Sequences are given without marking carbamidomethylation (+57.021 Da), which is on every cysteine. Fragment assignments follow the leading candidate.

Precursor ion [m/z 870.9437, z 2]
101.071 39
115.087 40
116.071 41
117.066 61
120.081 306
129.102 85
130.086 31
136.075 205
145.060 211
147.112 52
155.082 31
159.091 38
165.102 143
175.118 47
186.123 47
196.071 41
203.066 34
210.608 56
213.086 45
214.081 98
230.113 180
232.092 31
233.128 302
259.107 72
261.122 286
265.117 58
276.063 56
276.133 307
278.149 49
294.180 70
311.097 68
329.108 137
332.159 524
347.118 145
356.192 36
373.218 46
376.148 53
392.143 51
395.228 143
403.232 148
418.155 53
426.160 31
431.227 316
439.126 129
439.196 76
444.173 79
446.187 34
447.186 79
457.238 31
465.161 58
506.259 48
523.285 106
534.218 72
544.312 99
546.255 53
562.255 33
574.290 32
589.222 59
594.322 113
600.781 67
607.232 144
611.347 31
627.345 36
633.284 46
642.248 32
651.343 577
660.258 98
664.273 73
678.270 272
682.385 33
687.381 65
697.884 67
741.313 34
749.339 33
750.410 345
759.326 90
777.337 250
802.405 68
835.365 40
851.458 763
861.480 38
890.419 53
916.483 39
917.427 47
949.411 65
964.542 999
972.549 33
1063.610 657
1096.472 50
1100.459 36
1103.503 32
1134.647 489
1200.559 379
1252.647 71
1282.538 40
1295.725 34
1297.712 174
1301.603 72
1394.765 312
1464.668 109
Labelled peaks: 101.071 = Q immonium, 117.066 = a2, 120.081 = F immonium, 129.102 = y1-H2O, 130.086 = y1-NH3, 136.075 = Y immonium, 145.060 = b2, 147.112 = y1, 203.066 = internal SD, 213.086 = internal DP, 214.081 = b3-H2O, 230.113 = internal QT, 232.092 = b3, 233.128 = internal PY-CO, 261.122 = internal PY, 294.180 = y2, 329.108 = b4-H2O, 332.159 = internal PYA, 347.118 = b4, 356.192 = internal VGAQ, 376.148 = internal DPY, 395.228 = y3, 426.160 = b5-H2O, 431.227 = internal PYAV, 444.173 = b5, 447.186 = internal DPYA, 506.259 = y4-NH3, 523.285 = y4, 544.312 = internal PYAVI, 589.222 = b6-H2O, 594.322 = y5, 607.232 = b6, 651.343 = y6, 660.258 = b7-H2O, 678.270 = b7, 697.884 = y13 2+, 749.339 = a8, 750.410 = y7, 759.326 = b8-H2O, 777.337 = b8, 851.458 = y8, 890.419 = b9, 964.542 = y9, 1063.610 = y10, 1134.647 = y11, 1297.712 = y12, 1394.765 = y13
Proposed peptide: GSSDPYAVITVGAQTFK
Reliability: near certain, 99%
PTMs: none | Elemental formula: C78H121N19O26 | Calculated mass: 1739.8730 Da | Error: -0.1 ppm | Share of listed intensity explained: 73% | Backbone bonds with an ion: 15 of 16 | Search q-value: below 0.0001 | Precursor neutral mass: 1739.873 Da
Apparently also in the isolation window: KMAQEQEEGSVLDAFNSWDQSGR (3+, m/z 871.39): 175.118 = y1, 562.255 = y5, 835.365 = y7, 949.411 = y8, 1096.472 = y9, 1282.538 = y11

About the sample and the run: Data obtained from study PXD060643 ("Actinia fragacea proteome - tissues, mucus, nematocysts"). The sample material stems from Actinia fragacea. Sample details: material: nematocysts; extract: SDT buffer protein extract, trypsin digest. enzyme=trypsin. The data come from Q Exactive HF.